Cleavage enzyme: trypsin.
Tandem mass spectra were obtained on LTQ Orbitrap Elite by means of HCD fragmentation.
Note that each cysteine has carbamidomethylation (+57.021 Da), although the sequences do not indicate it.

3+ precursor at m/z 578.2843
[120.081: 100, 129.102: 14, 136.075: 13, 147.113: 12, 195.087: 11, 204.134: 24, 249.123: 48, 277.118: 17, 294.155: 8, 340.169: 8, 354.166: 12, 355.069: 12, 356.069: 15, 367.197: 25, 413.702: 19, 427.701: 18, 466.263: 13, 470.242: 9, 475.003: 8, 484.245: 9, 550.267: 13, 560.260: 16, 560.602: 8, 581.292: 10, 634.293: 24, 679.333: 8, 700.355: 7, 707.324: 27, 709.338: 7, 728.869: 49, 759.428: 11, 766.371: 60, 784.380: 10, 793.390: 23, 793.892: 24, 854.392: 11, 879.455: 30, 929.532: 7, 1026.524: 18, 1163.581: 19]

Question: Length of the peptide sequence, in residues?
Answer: It contains 15 residues.

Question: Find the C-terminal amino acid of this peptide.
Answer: Lysine, written K.

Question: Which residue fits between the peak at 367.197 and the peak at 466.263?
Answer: With a residue mass of 99.068, valine (V) matches the gap of 99.066.

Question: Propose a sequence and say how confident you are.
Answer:
1. FEGHVHFLGQDVYGK	99%

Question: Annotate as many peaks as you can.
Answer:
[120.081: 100 [imm(F)], 129.102: 14 [y1-H2O+], 136.075: 13 [imm(Y)], 147.113: 12 [y1+], 195.087: 11 [internal GH], 204.134: 24 [y2+], 249.123: 48 [a2+], 277.118: 17 [b2+], 294.155: 8 [internal GHV], 340.169: 8 [?], 354.166: 12 [b6++], 355.069: 12 [?], 356.069: 15 [?], 367.197: 25 [y3+], 413.702: 19 [?], 427.701: 18 [b7++], 466.263: 13 [y4+], 470.242: 9 [?], 475.003: 8 [?], 484.245: 9 [b8++], 550.267: 13 [?], 560.260: 16 [?], 560.602: 8 [?], 581.292: 10 [y5+], 634.293: 24 [b11++], 679.333: 8 [a6+], 700.355: 7 [y12++], 707.324: 27 [b6+], 709.338: 7 [?], 728.869: 49 [y13++], 759.428: 11 [?], 766.371: 60 [y7+], 784.380: 10 [y14-H2O++], 793.390: 23 [y14++], 793.892: 24 [y14++ iso1], 854.392: 11 [b7+], 879.455: 30 [y8+], 929.532: 7 [?], 1026.524: 18 [y9+], 1163.581: 19 [y10+]]

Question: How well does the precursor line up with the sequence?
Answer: Calculated m/z: 578.2862; error: -3.4 ppm.

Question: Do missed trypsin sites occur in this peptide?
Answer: No missed cleavages.

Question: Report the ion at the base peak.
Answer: You are looking at imm(F) at m/z 120.081, which corresponds to the immonium ion of phenylalanine.

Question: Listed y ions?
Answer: y1, y2, y3, y4, y5, y7, y8, y9, y10, y12, y13 and y14.